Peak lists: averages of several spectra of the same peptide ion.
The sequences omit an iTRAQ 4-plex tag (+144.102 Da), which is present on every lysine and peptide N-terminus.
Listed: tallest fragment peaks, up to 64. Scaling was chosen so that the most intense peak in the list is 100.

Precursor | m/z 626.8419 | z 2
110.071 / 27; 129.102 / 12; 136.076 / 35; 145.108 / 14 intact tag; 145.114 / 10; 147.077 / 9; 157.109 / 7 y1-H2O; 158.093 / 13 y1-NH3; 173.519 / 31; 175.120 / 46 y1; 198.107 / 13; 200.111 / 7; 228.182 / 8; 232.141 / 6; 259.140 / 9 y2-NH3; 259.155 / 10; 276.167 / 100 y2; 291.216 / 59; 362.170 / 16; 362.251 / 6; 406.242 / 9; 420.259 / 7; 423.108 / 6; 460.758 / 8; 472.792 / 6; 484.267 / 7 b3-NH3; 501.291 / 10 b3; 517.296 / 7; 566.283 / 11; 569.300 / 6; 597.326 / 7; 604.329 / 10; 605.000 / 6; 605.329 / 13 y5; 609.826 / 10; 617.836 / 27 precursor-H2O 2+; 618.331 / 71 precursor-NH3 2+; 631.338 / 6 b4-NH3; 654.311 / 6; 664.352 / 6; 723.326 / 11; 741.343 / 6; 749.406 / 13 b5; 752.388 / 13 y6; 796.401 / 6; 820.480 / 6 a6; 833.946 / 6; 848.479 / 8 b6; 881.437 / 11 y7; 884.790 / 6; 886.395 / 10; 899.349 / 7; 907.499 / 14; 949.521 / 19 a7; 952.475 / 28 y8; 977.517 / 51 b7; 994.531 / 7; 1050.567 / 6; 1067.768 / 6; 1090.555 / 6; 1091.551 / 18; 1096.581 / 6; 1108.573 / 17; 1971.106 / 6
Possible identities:
#1 RAEFTVETR [99%]
PTMs: only the fixed ones | Formula: C51[13C]3H89N16[15N]O17 | Explained intensity: 49% | Cleavages seen: 8 of 8

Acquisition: The origin of the sample is Plasmodium falciparum. The peptide ions were fragmented by HCD.